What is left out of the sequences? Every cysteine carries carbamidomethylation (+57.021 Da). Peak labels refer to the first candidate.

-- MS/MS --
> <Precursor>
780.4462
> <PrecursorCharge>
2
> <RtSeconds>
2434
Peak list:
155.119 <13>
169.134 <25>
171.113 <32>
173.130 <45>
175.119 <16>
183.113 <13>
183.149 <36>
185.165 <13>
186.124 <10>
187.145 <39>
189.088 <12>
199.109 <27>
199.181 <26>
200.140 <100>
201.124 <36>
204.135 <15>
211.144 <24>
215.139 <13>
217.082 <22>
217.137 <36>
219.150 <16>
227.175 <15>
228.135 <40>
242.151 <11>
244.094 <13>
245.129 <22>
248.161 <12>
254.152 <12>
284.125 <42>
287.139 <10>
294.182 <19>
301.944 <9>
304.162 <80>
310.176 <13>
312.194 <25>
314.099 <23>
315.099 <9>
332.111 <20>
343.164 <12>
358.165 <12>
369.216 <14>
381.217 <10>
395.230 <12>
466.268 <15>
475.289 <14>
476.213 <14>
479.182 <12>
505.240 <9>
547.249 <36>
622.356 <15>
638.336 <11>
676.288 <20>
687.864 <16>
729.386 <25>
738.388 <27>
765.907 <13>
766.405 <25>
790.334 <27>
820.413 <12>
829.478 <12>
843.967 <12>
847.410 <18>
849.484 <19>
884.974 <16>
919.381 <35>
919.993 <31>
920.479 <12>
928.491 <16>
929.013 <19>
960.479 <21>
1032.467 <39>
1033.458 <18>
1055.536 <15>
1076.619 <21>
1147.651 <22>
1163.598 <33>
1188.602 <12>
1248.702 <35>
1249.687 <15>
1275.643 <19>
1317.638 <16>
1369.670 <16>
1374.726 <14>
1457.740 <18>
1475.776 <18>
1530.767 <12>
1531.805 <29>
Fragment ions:
248.161: y(2)
475.289: y(4)
622.356: y(5)
849.484: y(7)
1076.619: y(9)
1147.651: y(10)
1248.702: y(11)
199.109: b(2)
312.194: b(3)
294.182: b(3)-H2O
395.230: b(4)-H2O
466.268: b(5)-H2O
171.113: a(2)
Candidate: TPLTANLNIFNLTK
Certainty: 90%
Competing matches: none found
PTMs: none; Molecular formula: C71H118N18O21; Intensity explained: 14%

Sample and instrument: Recorded for this sample: organism: Plasmodium falciparum; strain: NF54; extract: streptavidin pull-down of biotinylated proteins; method: nanoLC-MS/MS Orbitrap Exploris 480 DDA positive mode. Proteins were subjected to digestion with trypsin. Fragmented using HCD.